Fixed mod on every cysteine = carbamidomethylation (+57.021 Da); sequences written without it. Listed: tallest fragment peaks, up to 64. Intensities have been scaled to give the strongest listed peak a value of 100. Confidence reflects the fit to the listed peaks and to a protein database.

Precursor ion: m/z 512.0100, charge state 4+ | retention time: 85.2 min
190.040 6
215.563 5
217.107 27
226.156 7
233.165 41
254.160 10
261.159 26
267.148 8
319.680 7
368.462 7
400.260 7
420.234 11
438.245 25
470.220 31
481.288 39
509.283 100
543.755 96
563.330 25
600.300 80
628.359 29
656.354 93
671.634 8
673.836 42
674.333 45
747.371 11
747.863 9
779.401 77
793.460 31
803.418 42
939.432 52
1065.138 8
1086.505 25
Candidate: [+43.0058]-RPPSAFFLFCSEYRPK (confidence 99%)
Modifications: carbamylation on the N-terminus
Elemental formula: C95H137N25O24S
Monoisotopic mass: 2043.9989 Da
Share of listed intensity explained: 56%
Backbone bonds with an ion: 8 of 15
Protein match: High mobility group protein B1 (HMGB1, P09429)
Order taken from the database: R1-A5, S11-E12, R14-K16
Annotated peaks: 400.26 -> y3+; 563.33 -> y4+; 779.40 -> y6+; 939.43 -> y7+; 470.22 -> y7++; 1086.51 -> y8+; 543.76 -> y8++; 600.30 -> y9++; 673.84 -> y10++; 747.37 -> y11++; 226.16 -> y2-H2O+; 233.17 -> int. FL-CO; 254.16 -> int. RP; 261.16 -> int. FL; 674.33 -> y10++ 13C

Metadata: Species of origin: Homo sapiens. Conditions of this sample: extract: phosphotyrosine immunoprecipitation. Protein digestion was performed with trypsin. Dissociation method: HCD.